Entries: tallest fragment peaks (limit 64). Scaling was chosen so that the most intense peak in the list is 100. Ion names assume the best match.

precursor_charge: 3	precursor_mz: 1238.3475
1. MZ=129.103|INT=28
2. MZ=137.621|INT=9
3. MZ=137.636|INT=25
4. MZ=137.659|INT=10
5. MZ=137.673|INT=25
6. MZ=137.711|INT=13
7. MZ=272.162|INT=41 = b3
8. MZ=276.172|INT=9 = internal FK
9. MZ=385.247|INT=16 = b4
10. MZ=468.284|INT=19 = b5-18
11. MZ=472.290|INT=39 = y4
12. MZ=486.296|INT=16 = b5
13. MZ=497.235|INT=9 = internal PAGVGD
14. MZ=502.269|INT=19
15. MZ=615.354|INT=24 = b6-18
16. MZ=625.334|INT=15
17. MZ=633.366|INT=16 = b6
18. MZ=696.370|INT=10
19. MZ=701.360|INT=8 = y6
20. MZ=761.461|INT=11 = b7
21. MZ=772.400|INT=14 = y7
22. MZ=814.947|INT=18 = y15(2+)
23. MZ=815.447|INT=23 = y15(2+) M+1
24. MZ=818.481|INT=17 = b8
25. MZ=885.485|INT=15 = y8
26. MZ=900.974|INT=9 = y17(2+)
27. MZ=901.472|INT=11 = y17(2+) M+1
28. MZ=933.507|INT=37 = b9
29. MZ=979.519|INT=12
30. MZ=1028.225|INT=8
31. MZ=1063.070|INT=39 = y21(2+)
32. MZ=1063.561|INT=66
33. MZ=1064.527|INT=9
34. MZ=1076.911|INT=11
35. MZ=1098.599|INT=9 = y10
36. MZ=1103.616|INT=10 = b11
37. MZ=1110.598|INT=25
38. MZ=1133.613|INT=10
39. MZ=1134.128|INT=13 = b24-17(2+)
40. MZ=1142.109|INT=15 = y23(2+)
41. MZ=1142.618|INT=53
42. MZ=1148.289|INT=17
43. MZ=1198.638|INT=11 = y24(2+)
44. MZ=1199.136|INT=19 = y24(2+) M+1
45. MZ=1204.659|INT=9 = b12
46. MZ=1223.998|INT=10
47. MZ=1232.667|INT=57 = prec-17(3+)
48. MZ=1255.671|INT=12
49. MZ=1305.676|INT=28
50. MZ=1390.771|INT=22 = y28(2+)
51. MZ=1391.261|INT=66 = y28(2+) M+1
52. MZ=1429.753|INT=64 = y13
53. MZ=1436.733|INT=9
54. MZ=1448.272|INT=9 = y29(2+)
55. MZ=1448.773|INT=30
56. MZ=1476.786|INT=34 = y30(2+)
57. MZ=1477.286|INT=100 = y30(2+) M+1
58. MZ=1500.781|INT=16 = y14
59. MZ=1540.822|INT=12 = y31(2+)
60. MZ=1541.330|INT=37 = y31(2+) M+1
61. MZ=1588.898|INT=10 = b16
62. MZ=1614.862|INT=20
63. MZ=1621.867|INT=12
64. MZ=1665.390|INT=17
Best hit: TGIITFKGN[Deamidated]GLTLLGTPAGVGDKAPSFNVLANDLSPR
Assignment confidence: almost certain, 99%
Modified residues: deamidation on N9
Molecular formula: C166H270N44O52
Monoisotopic mass: 3711.9836 Da
Matched intensity: 64%
Bond coverage: 21 of 36
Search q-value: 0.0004
Species: Nitratidesulfovibrio vulgaris
Residues the ladder does not order: T1-I3, G10-L11, G15-T16, P17-V20, G21-D22, P25-F27, N28-V29, N32-D33, L34-R37

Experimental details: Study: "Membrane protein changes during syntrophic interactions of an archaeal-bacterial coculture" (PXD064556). Species listed for the study: Nitratidesulfovibrio vulgaris str. Hildenborough and Methanococcus maripaludis S2. Recorded for this sample: material: whole cells; medium: CCMA medium, anaerobic, 37 °C; time: stationary phase. Enzymatic digestion was performed using trypsin. Instrument and fragmentation method: Orbitrap Exploris 480, HCD.